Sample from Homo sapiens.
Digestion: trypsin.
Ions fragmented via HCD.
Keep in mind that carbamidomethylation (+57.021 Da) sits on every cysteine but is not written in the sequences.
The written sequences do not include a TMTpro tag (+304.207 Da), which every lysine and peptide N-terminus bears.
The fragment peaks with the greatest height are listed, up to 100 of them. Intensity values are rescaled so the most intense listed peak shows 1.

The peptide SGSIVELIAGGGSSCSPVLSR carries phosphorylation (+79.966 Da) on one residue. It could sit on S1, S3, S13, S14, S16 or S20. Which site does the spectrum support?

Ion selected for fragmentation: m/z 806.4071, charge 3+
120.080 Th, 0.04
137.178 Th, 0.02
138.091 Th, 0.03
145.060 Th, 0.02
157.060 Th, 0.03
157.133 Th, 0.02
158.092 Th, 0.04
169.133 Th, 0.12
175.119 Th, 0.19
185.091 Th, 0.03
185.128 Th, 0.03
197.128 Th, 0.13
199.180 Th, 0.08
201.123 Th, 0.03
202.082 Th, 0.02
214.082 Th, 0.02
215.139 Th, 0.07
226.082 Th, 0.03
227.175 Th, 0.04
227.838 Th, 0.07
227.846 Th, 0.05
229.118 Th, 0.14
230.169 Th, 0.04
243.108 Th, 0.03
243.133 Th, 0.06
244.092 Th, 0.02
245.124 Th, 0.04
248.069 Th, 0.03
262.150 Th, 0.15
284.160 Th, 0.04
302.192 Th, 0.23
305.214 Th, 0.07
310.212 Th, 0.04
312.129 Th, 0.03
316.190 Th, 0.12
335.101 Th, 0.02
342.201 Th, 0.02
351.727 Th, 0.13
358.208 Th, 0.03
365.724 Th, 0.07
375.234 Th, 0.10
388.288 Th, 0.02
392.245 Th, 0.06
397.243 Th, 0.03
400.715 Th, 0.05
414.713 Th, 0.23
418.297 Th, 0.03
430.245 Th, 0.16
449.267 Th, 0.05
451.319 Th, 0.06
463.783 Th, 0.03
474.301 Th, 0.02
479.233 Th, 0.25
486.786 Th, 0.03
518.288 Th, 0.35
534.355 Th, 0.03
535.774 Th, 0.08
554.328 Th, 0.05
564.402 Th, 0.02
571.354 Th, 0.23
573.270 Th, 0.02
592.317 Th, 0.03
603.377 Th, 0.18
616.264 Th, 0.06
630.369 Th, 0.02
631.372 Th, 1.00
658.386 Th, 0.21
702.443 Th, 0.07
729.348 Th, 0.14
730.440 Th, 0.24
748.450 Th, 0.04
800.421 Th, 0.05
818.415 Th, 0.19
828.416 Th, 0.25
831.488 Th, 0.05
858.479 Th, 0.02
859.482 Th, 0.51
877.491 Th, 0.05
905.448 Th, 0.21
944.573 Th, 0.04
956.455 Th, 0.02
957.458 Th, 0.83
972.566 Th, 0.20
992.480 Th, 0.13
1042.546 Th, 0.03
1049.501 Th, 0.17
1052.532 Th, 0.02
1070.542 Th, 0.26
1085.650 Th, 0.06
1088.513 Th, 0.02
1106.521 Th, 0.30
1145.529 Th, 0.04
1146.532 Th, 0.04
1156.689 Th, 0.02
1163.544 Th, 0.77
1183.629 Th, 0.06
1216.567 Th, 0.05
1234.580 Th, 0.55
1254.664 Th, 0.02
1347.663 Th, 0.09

The site that agrees with b1 at 392.245 and b2 at 449.267 is S3 and not S1. A fit to b6 at 957.458, y12 at 1163.544 and y13 at 1234.580 is obtained with S3 and not with S13. Looking at b6 at 957.458, y12 at 1163.544 and y13 at 1234.580, the match is with S3, not with S14. Site assignment: S3 (SGS[Phospho]IVELIAGGGSSCSPVLSR).

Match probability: 0.99
Annotation: 145.060 [internal-GS], 157.133 [internal-IA-CO], 158.092 [y1-NH3], 169.133 [internal-PV-CO], 175.119 [y1], 185.091 [internal-SP], 185.128 [internal-IA], 197.128 [internal-PV], 199.180 [internal-LI-CO], 201.123 [internal-LS], 202.082 [internal-GGS], 215.139 [internal-EL-CO], 227.175 [internal-LI], 229.118 [internal-VE], 243.108 [internal-AGGG], 243.133 [internal-EL], 245.124 [y2-NH3], 248.069 [internal-SC], 262.150 [y2], 284.160 [internal-SPV], 305.214 [whole tag], 310.212 [internal-PVL], 335.101 [internal-SSC], 342.201 [internal-IVE], 358.208 [y3-NH3], 375.234 [y3], 392.245 [b1], 397.243 [internal-SPVL], 449.267 [b2], 474.301 [y4], 518.288 [b3-H3PO4], 554.328 [y5-NH3], 571.354 [y5], 573.270 [y12-H2O²⁺], 616.264 [b3], 631.372 [b4-H3PO4], 658.386 [y6], 729.348 [b4], 730.440 [b5-H3PO4], 800.421 [a5], 818.415 [y7], 828.416 [b5], 859.482 [b6-H3PO4], 905.448 [y8], 957.458 [b6], 972.566 [b7-H3PO4], 992.480 [y9], 1042.546 [a7], 1049.501 [y10], 1052.532 [b7-H2O], 1070.542 [b7], 1085.650 [b8-H3PO4], 1088.513 [y11-H2O], 1106.521 [y11], 1145.529 [y12-H2O], 1146.532 [y12-H2O M+1], 1156.689 [b9-H3PO4], 1163.544 [y12], 1183.629 [b8], 1216.567 [y13-H2O], 1234.580 [y13], 1254.664 [b9], 1347.663 [y14]